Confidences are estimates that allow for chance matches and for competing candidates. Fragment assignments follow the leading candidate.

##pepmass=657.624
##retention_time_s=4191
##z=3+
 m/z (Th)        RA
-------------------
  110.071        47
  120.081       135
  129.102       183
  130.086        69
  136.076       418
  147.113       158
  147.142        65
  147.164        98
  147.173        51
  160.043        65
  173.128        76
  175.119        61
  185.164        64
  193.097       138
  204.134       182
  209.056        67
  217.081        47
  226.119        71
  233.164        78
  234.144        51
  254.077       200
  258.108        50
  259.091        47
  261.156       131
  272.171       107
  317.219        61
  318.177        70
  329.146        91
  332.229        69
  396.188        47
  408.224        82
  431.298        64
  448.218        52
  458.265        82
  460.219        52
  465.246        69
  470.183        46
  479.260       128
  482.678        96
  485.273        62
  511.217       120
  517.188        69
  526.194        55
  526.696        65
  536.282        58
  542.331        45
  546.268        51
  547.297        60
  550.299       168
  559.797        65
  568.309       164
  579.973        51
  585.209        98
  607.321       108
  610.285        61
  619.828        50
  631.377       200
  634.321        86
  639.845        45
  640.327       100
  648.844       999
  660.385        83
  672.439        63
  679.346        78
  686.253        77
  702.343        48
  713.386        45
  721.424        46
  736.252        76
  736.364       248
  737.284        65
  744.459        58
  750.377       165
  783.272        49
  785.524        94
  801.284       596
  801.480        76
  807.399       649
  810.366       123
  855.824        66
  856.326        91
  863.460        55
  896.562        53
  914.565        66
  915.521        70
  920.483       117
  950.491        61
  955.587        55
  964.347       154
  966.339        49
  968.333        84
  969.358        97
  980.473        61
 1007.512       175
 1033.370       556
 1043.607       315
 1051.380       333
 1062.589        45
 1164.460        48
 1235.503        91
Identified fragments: 147.113 -> y1 +K; 261.156 -> y2 +N; 408.224 -> y3 +F; 479.260 -> y4 +A; 550.299 -> y5 +A; 736.364 -> y6 +E[Carbamidomethyl]; 807.399 -> y7 +A; 920.483 -> y8 +I; 1007.512 -> y9 +S; 470.183 -> b4; 585.209 -> b5 +D; 686.253 -> b6 +T; 801.284 -> b7 +D; 964.347 -> b8 +Y; 482.678 -> b8^2; 1051.380 -> b9 +S; 526.194 -> b9^2; 1164.460 -> b10 +I; 1235.503 -> b11 +A; 129.102 -> y1-H2O; 130.086 -> y1-NH3; 737.284 -> b7-CH4SO; 783.272 -> b7-H2O; 1033.370 -> b9-H2O; 517.188 -> b9-H2O^2; 217.081 -> int(DT); 258.108 -> int(AE[Carbamidomethyl]); 329.146 -> int(AE[Carbamidomethyl]A); 110.071 -> immonium H; 120.081 -> immonium F; 136.076 -> immonium Y; 526.696 -> b9^2+i
First choice: HM[Oxidation]NADTDYSIAE[Carbamidomethyl]AAFNK (confidence 0.70); none of these (confidence 0.30)

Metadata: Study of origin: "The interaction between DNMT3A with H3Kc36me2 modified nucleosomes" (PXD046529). Origin (species): Homo sapiens. The sample: material: recombinant DNMT3A1 (1-427) in complex with H3Kc36me2 nucleosomes; treatment: EDC/sulfo-NHS cross-linking; extract: gel bands above DNMT3A1 1-427, tryptic digest. Cleaved with trypsin. For these measurements the instrument was Orbitrap Fusion Lumos.